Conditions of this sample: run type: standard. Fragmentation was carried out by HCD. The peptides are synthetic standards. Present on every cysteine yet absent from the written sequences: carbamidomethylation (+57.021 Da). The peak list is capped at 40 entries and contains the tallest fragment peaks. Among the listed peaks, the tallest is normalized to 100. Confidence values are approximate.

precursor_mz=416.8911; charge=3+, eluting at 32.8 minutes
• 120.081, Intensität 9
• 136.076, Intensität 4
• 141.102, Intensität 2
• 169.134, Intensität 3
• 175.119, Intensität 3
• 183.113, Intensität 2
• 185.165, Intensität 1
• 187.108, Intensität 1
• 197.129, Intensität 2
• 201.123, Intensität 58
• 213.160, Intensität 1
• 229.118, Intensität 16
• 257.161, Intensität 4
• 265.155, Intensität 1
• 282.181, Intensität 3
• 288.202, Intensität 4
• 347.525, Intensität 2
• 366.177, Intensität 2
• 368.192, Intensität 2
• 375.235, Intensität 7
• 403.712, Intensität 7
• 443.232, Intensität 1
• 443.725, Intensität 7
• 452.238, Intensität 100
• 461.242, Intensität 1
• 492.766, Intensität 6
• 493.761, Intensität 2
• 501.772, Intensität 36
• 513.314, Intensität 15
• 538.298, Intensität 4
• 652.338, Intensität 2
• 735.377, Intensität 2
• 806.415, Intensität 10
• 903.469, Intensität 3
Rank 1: DLVPATNYSLR
Estimated probability: 99%
Mods: none
Elemental formula: C55H89N15O18
Calculated monoisotopic mass: 1247.6510 Da
Mass error: +0.4 ppm
Share of listed intensity explained: 82%
Bonds covered: 7 of 10
Neutral mass: 1247.651 Da
Residues whose order the peaks leave open: D1-L2, P4-T6
Interpreted peaks:
175.119  y1
288.202  y2
375.235  y3
538.298  y4
652.338  y5
461.242  y8++
229.118  b2
735.377  y6-H2O
368.192  y6-H2O++
806.415  y7-H2O
403.712  y7-H2O++
903.469  y8-H2O
452.238  y8-H2O++
501.772  y9-H2O++
201.123  a2
169.134  int. VP-CO
185.165  int. LV-CO
197.129  int. VP
213.160  int. LV
136.076  Y immonium